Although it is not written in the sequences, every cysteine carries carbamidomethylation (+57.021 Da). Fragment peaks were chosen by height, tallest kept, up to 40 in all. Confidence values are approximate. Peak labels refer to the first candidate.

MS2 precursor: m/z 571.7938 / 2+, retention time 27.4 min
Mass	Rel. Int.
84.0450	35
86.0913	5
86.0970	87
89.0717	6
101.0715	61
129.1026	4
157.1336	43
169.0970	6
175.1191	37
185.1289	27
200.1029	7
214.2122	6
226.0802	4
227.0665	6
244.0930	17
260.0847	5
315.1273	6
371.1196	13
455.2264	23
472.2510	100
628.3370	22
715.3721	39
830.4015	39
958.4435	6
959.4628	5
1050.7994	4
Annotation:
84.0450,immonium E-H2O
86.0970,immonium L/I
101.0715,immonium Q
157.1336,a2
169.0970,internal-PA
175.1191,y1
185.1289,b2
200.1029,internal-AQ
244.0930,internal-QD
315.1273,internal-AQD
455.2264,y4-NH3
472.2510,y4
628.3370,y6
715.3721,y7
830.4015,y8
958.4435,y9
Rank 1: LAQDSGVPAER
Conf.: 0.99
Formula: C47H79N15O18
Theoretical neutral mass: 1141.5728 Da
Mass error: +0.3 ppm
Cleavages seen: 6 of 10
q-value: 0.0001
Observed mass: 1141.573 Da
Order not fixed by the main ion series: L1-A2, G6-V7, P8-E10

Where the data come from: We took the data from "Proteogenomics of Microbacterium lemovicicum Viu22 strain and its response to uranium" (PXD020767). Organism: Microbacterium sp. LEw-1055. Sample conditions: strain: Viu22. Protein digestion was performed with trypsin. MS instrument: Q Exactive HF.